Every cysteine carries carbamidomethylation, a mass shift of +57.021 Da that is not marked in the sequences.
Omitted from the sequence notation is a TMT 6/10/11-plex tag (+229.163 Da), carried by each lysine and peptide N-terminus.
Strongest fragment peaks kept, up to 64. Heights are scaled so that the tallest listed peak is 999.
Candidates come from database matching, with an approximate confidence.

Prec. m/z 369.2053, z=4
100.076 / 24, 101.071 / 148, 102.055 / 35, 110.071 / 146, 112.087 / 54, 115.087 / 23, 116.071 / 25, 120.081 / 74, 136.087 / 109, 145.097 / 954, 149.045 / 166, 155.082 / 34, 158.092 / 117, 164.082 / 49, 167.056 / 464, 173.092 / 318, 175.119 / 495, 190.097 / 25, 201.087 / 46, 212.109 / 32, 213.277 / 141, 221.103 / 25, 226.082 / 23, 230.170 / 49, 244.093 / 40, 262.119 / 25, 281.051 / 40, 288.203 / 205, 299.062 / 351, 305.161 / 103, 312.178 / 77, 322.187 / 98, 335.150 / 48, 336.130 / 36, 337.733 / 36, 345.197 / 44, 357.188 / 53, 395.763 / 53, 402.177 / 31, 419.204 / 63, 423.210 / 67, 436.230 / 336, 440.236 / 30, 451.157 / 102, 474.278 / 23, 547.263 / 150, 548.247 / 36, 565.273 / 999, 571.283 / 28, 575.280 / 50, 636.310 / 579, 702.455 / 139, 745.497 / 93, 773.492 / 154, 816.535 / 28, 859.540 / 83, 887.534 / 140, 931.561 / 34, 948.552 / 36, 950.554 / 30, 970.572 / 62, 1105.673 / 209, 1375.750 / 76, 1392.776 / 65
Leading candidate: DKANM(ox)QHR (confidence 0.99)
Monoisotopic mass: 1472.7924 Da; Error: -0.2 ppm; Explained intensity: 23%; Bond coverage: 7 of 7; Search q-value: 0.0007; Neutral mass: 1472.792 Da
Peak assignments: {"y1": 175.119, "b3": 773.492, "immonium Q": 101.071, "immonium H": 110.071, "b4": 887.534, "b2": 702.455, "y1-NH3": 158.092, "a3": 745.497, "a4": 859.540, "y2": 312.178, "y3-NH3": 423.210, "b5-CH4SO": 970.572, "immonium R-NH3": 112.087, "tag ion": 230.170, "b1": 345.197, "y3-NH3^2+": 212.109, "y3": 440.236}

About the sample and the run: Source species: Homo sapiens. Experimental condition: material: esophageal biopsy; multiplexed: Barrett's esophagus, paired adjacent normal and non-Barrett's control biopsies. The peptides come from proteins digested with trypsin. Analysis was carried out on Q Exactive HF-X. The peak lists were processed by MaxQuant, which moves fragments of known charge to their 1+ m/z.